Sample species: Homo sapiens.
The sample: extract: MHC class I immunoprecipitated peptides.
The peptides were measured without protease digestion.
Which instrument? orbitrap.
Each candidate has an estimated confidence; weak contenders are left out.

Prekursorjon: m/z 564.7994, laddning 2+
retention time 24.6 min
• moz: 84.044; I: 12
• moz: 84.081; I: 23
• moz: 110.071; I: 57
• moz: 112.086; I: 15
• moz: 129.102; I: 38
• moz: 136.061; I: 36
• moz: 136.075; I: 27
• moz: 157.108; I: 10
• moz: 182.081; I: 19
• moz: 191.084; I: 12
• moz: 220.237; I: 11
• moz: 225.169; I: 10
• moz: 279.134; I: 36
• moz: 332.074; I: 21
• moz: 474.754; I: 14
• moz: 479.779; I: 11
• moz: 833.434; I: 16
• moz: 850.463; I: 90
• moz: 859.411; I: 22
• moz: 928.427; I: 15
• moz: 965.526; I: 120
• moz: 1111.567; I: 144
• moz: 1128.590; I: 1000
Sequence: RIHTGERPY
Certainty: weak, 60%
Alternatives: RLHTGERPY (very weak, 30%)
The sequence fits with Ile and with Leu.
Precursor neutral mass: 1127.584 Da
Fragment ions, assuming the first: imm. E-H2O = 84.044, imm. H = 110.071, imm. R-NH3 = 112.086, imm. Y = 136.075, y1 = 182.081, y2 = 279.134, b7-NH3 = 833.434, b7 = 850.463, y7 = 859.411, precursor = 1128.590